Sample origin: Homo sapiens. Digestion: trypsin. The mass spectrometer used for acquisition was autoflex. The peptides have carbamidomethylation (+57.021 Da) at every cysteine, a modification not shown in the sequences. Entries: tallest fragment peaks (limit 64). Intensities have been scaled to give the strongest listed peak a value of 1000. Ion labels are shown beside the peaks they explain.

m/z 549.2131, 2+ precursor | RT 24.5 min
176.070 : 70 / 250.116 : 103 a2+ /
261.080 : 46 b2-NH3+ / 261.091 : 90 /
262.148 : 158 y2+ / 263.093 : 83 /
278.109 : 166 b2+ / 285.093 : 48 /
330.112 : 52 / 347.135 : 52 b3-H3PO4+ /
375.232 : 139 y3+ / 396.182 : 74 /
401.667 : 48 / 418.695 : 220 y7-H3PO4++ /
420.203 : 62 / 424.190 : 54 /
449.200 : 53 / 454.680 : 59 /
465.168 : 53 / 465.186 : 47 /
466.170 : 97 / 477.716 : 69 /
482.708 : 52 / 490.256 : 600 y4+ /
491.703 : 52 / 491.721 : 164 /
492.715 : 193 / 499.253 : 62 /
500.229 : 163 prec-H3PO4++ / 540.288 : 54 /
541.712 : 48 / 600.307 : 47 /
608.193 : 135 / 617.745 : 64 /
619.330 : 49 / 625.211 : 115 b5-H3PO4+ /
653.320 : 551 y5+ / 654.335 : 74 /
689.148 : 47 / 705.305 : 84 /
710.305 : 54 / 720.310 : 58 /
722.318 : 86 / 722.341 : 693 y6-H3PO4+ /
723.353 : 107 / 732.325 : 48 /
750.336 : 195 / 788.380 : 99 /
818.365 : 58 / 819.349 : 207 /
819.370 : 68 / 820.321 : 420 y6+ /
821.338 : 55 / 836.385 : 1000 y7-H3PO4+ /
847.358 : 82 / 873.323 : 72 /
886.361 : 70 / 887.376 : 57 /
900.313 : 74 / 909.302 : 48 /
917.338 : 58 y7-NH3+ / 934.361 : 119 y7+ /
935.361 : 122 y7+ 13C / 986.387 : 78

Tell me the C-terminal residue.
Arginine, written R.

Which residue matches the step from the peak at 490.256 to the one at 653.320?
The match is tyrosine (Y): gap 163.064, residue mass 163.063.

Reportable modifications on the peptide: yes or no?
Yes. To report: phosphorylation on S3.

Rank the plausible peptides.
{"YNS[Phospho]YDISR": "99%"}